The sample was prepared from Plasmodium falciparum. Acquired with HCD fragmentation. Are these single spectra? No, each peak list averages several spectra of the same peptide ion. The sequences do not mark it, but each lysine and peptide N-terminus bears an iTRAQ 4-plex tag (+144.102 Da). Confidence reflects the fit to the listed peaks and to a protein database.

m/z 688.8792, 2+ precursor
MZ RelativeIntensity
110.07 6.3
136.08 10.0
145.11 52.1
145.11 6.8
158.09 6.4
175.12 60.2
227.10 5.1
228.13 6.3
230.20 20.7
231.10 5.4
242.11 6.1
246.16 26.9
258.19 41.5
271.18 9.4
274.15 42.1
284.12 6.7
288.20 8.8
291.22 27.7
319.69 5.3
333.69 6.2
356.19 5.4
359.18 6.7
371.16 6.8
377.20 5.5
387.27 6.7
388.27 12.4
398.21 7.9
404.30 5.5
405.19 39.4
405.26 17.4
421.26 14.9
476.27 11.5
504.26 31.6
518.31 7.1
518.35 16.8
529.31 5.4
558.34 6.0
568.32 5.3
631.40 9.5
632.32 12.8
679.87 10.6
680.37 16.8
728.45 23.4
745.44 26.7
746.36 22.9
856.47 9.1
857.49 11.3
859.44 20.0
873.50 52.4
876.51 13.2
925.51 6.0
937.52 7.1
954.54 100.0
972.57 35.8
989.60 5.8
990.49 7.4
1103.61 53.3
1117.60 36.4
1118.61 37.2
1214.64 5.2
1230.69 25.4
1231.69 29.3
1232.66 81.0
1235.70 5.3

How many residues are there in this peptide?
Residues: 10.

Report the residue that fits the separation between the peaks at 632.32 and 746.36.
The step is 114.04; asparagine (N) has residue mass 114.04 and matches it.

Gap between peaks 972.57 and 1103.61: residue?
Gap of 131.04 observed, consistent with residue mass 131.04 for methionine (M).

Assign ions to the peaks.
175.12 -> y1 +R | 288.20 -> y2 +L | 387.27 -> y3 +V | 518.31 -> y4 +M | 631.40 -> y5 +L | 745.44 -> y6 +N | 873.50 -> y7 +Q | 972.57 -> y8 +V | 1103.61 -> y9 +M | 274.15 -> b1 +E | 405.19 -> b2 +M | 504.26 -> b3 +V | 632.32 -> b4 +Q | 746.36 -> b5 +N | 859.44 -> b6 +L | 990.49 -> b7 +M | 158.09 -> y1-NH3 | 271.18 -> y2-NH3 | 856.47 -> y7-NH3 | 246.16 -> a1 | 377.20 -> a2 | 476.27 -> a3 | 679.87 -> precursor-H2O²⁺ | 680.37 -> precursor-NH3²⁺ | 228.13 -> VQ internal | 356.19 -> QNL internal | 359.18 -> MVQ internal | 145.11 -> intact tag

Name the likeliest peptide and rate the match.
EMVQNLMVLR
Match confidence: 0.99

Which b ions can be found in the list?
b1, b2, b3, b4, b5, b6 and b7.

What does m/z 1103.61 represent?
What appears at m/z 1103.61 is y9, namely the last 9 residues (MVQNLMVLR), charge 1+.

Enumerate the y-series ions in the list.
y1, y2, y3, y4, y5, y6, y7, y8 and y9.